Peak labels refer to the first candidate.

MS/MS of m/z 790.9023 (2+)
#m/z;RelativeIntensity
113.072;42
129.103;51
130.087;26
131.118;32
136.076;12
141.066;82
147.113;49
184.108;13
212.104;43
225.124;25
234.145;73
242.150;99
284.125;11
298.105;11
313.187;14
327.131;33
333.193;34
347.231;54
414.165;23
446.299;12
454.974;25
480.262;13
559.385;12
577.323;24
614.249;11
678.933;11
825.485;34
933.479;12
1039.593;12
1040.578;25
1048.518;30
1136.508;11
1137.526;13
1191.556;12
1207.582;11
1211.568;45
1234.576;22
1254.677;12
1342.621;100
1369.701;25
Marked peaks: 147.113 [y1 +K], 234.145 [y2 +S], 347.231 [y3 +L], 446.299 [y4 +V], 559.385 [y5 +L], 825.485 [y7 +HE], 1039.593 [y9 +DV], 1254.677 [y11 +SQ], 1369.701 [y12 +D], 141.066 [b1 +[+43.0058]-P], 212.104 [b2 +A], 327.131 [b3 +D], 414.165 [b4 +S], 1234.576 [b11], 129.103 [y1-H2O], 130.087 [y1-NH3], 113.072 [a1], 184.108 [a2]
Leading candidate: [+43.0058]-PADSQDVHELVLSK [99%]
Share of listed intensity explained: 52%
Bond coverage: 11 of 13
Protein: Structural maintenance of chromosomes flexible hinge domain-containing protein 1 (SMCHD1, A6NHR9)
Measured neutral mass: 1579.790 Da

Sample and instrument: Source organism: Homo sapiens. Experimental condition: strain: HEK293T; material: cells; method: Q Exactive, data-dependent MS/MS. Proteolysis was carried out with trypsin. The fragmentation method was HCD.